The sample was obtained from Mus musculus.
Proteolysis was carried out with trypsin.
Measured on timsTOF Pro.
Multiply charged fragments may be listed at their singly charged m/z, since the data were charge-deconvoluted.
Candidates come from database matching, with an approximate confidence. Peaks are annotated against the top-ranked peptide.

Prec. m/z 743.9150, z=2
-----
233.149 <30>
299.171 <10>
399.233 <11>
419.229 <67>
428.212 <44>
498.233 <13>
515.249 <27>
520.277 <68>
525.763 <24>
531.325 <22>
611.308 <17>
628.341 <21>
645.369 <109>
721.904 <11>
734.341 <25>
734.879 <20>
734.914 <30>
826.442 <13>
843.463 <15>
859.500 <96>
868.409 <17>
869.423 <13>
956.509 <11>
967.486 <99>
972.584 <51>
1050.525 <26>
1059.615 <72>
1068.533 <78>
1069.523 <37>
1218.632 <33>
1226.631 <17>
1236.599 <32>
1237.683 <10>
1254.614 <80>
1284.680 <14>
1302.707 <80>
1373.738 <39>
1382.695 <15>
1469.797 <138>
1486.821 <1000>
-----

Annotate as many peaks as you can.
prec = 1486.82 | y6 = 645.37 | y7 = 859.50 | y11 = 1302.71 | y9 = 1059.62 | y8 = 972.58 | b4 = 428.21 | y12 = 1373.74 | prec-H2O^2 = 734.91 | b5 = 515.25 | y5 = 531.33 | b6-NH3 = 611.31 | b8 = 956.51 | b3 = 299.17

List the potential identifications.
IANESLK(+86.04)NSLGVR
Estimated confidence: 0.90